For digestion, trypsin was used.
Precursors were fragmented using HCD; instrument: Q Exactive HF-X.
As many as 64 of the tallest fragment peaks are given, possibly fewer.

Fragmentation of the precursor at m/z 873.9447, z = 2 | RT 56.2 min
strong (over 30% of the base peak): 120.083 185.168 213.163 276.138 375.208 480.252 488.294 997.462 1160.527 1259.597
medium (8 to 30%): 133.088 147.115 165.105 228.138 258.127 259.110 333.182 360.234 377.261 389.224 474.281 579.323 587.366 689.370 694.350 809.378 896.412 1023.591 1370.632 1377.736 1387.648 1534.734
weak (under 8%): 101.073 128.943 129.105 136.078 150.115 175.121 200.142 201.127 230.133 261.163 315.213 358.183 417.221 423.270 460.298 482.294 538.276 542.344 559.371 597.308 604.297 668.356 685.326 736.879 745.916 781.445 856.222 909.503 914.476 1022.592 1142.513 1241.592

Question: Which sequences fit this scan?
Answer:
1. VIFQVYTSDDVFGEK, high

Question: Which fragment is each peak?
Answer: imm(Q) = 101.073; imm(F) = 120.083; y1-H2O = 129.105; imm(Y) = 136.078; y1 = 147.115; a2 = 185.168; internal QV-CO = 200.142; b2 = 213.163; internal QV = 228.138; internal IF = 261.163; internal FQ = 276.138; y3 = 333.182; b3 = 360.234; internal FQV = 375.208; internal IFQ = 389.224; a4 = 460.298; y4 = 480.252; b4 = 488.294; internal FQVY = 538.276; a5 = 559.371; y5 = 579.323; b5 = 587.366; y12-H2O++ = 685.326; y6 = 694.350; y7 = 809.378; y8 = 896.412; y9 = 997.462; y10-H2O = 1142.513; y10 = 1160.527; y11-H2O = 1241.592; y11 = 1259.597; y12-NH3 = 1370.632; y12 = 1387.648; y13 = 1534.734

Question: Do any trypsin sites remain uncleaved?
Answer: Missed cleavages: none.